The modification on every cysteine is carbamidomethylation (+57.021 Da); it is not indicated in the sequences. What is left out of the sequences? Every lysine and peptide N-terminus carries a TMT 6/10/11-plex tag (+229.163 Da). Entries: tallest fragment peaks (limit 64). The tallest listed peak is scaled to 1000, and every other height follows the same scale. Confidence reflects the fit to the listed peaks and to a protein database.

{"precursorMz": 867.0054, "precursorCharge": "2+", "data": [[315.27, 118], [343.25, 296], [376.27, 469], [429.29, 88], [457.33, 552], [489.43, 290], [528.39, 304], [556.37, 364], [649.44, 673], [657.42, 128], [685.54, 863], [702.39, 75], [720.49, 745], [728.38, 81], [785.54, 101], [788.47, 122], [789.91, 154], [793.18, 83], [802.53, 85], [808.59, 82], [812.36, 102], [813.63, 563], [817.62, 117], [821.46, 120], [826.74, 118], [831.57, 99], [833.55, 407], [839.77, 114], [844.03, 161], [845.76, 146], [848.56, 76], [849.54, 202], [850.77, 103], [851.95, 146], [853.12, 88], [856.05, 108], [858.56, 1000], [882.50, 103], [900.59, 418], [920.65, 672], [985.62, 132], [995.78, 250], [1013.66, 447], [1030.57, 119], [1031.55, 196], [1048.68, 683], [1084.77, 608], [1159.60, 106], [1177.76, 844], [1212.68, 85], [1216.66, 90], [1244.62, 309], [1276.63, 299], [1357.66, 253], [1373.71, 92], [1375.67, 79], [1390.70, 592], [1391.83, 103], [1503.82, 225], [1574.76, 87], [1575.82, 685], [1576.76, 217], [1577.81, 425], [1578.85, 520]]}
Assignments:
* 376.27 = y1
* 489.43 = y2
* 649.44 = y3
* 720.49 = y4
* 833.55 = y5
* 920.65 = y6
* 1048.68 = y7
* 1177.76 = y8
* 1276.63 = y9
* 1390.70 = y10
* 343.25 = b1
* 457.33 = b2
* 556.37 = b3
* 685.54 = b4
* 813.63 = b5
* 900.59 = b6
* 1013.66 = b7
* 1084.77 = b8
* 1244.62 = b9
* 1357.66 = b10
* 702.39 = y4-H2O
* 1030.57 = y7-H2O
* 1031.55 = y7-NH3
* 1159.60 = y8-H2O
* 1373.71 = y10-NH3
* 882.50 = b6-H2O
* 315.27 = a1
* 429.29 = a2
* 528.39 = a3
* 657.42 = a4
* 785.54 = a5
* 985.62 = a7
* 1216.66 = a9
* 1391.83 = y10+i
Best match: LNVEQSLACLK (0.99)
Formula: C70[13C]8H135N17[15N]2O22S; Precursor mass error: +0.2 ppm; Share of listed intensity explained: 67%; Backbone bonds with an ion: 10 of 10; Organism: Saccharomyces cerevisiae; Neutral mass: 1731.996 Da

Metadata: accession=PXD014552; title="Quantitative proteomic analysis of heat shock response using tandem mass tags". The sample was obtained from Saccharomyces cerevisiae. Yeast proteome changes during the heat shock response were quantified with TMT 2-plex labelling to assess the precision of peptide-level quantitation using multinotch MS3. Each labelled mix combines two conditions, was fractionated by basic-pH reversed-phase chromatography, and was analysed as a series of fractions; three such experiments were run. Sample conditions: run type: fraction series; method: TMT 2-plex, multinotch SPS-MS3, Orbitrap Fusion; fraction: super-fraction 11. Low-resolution MS/MS; allow 0.5 m/z on fragment masses.